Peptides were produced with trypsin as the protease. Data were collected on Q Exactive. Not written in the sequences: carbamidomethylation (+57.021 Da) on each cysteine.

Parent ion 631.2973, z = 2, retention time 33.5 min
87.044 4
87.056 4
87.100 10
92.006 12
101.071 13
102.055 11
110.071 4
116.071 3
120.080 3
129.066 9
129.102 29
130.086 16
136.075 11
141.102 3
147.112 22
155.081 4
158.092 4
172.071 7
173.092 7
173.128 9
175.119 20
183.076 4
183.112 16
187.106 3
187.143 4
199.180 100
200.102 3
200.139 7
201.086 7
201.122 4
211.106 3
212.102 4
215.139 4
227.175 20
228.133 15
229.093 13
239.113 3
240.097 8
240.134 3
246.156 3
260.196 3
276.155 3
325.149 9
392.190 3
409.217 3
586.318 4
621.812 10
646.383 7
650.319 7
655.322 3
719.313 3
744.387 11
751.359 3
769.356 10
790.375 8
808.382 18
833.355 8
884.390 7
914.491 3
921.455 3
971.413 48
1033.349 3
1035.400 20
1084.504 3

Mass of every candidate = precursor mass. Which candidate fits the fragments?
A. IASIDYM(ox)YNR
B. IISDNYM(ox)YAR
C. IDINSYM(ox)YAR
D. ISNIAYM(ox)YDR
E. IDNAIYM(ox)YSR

Choose B, IISDNYM(ox)YAR. Matching the b and y ions to the spectrum gives 1 for A, 7 for B, 4 for C, 2 for D and 1 for E.

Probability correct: 99%
Ions assigned: {"87.056": "Imm-N", "136.075": "Imm-Y", "158.092": "y1-NH3+", "175.119": "y1+", "199.180": "a2+", "227.175": "b2+", "246.156": "y2+", "392.190": "y3-NH3+", "409.217": "y3+", "719.313": "y5+", "769.356": "y6-CH4SO+", "833.355": "y6+", "884.390": "y7-CH4SO+", "971.413": "y8-CH4SO+", "1035.400": "y8+", "1084.504": "y9-CH4SO+"}